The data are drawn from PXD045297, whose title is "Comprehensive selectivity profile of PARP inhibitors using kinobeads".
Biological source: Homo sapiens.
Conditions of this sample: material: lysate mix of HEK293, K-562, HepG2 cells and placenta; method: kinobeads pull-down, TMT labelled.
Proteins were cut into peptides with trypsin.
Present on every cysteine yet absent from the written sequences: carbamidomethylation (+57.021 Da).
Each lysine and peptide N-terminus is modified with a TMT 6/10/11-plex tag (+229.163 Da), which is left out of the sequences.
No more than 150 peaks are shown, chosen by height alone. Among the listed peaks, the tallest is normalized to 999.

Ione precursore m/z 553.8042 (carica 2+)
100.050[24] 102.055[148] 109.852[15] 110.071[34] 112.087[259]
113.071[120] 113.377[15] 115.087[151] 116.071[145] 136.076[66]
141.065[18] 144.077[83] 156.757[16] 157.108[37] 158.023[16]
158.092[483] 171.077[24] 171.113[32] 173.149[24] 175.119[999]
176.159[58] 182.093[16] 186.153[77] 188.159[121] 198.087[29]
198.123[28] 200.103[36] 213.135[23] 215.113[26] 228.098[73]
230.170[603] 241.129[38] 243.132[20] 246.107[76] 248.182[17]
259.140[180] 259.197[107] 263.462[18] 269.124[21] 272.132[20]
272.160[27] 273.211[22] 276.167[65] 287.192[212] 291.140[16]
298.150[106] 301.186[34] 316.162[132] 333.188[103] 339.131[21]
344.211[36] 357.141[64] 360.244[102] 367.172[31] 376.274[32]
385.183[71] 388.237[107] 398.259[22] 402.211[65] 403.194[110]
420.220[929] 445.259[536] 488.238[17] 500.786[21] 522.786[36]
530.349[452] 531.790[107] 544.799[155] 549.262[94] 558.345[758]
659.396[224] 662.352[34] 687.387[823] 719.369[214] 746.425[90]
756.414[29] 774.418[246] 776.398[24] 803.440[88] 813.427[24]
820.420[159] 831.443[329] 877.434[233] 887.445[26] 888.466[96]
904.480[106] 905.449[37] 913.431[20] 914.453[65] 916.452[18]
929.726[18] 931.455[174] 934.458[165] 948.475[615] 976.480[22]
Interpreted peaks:
y(1) +R: 175.119
y(2) +T: 276.167
y(3) +G: 333.188
y(4) +S: 420.220
y(5) +E: 549.262
y(6) +L: 662.352
y(7) +G: 719.369
y(8) +T: 820.420
b(1) +G: 287.192
b(2) +T: 388.237
b(3) +G: 445.259
b(4) +L: 558.345
b(5) +E: 687.387
b(6) +S: 774.418
b(7) +G: 831.443
y(1)-H2O: 157.108
y(1)-NH3: 158.092
y(2)-NH3: 259.140
y(3)-NH3: 316.162
y(4)-H2O: 402.211
y(4)-NH3: 403.194
b(6)-H2O: 756.414
b(7)-H2O: 813.427
a(1): 259.197
a(2): 360.244
a(4): 530.349
a(5): 659.396
a(6): 746.425
parent-H2O^2: 544.799
internal GL: 171.113
internal SGT-H2O: 228.098
internal LE: 243.132
internal SGT: 246.107
internal TGL: 272.160
imm E: 102.055
imm R-NH3: 112.087
cleaved tag: 230.170
Sequence: GTGLESGTR
Probability: 99%
Competing matches: n/a
Modifications: only the fixed ones
Formula: C42[13C]4H80N13[15N]O17
Share of listed intensity explained: 71%
Bonds covered: 8 of 8
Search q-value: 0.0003
Species: Homo sapiens
Precursor neutral mass: 1105.594 Da
Order taken from the database: none